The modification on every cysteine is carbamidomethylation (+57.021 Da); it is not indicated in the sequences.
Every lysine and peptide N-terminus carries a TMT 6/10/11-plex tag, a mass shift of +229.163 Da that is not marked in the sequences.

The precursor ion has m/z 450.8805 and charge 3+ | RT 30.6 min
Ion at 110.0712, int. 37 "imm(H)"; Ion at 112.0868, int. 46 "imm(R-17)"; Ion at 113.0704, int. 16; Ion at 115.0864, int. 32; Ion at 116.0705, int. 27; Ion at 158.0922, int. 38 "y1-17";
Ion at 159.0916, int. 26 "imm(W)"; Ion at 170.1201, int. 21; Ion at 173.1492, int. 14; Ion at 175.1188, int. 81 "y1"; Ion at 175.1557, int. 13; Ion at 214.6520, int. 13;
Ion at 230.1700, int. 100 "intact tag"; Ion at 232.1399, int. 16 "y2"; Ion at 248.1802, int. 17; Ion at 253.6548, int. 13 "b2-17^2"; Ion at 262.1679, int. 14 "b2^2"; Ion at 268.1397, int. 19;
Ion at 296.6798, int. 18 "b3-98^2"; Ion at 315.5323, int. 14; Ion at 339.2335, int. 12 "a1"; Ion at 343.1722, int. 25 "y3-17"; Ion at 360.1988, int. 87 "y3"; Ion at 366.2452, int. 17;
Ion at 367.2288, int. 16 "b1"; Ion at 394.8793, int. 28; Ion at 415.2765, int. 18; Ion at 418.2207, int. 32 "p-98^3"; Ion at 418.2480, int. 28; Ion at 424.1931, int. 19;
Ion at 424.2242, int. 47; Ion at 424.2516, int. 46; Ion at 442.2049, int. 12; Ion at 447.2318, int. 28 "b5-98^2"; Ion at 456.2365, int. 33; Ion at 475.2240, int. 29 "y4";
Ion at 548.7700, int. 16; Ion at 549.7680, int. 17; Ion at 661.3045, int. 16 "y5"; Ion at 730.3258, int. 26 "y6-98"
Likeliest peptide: HRS[Phospho]WDQGR
Confidence: 99%
Mods: phosphorylation on S3
Theoretical neutral mass: 1349.6193 Da
Mass error: +0.3 ppm
Intensity explained: 58%
Bond coverage: 7 of 7
Protein match: U2 small nuclear ribonucleoprotein auxiliary factor 35 kDa subunit-related protein 1 (ZRSR2P1, Q15695)
Residues: 433-440
Protein's organism: Homo sapiens
Observed mass: 1349.620 Da

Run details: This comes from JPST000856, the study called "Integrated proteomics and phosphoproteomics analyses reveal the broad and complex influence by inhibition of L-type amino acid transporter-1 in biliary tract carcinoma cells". Organism: Homo sapiens. Sample conditions: strain: HuCCT1; material: biliary tract cancer cells; extract: IMAC phosphopeptide enrichment. Peptides were produced with trypsin as the protease. MS/MS acquired on Q Exactive.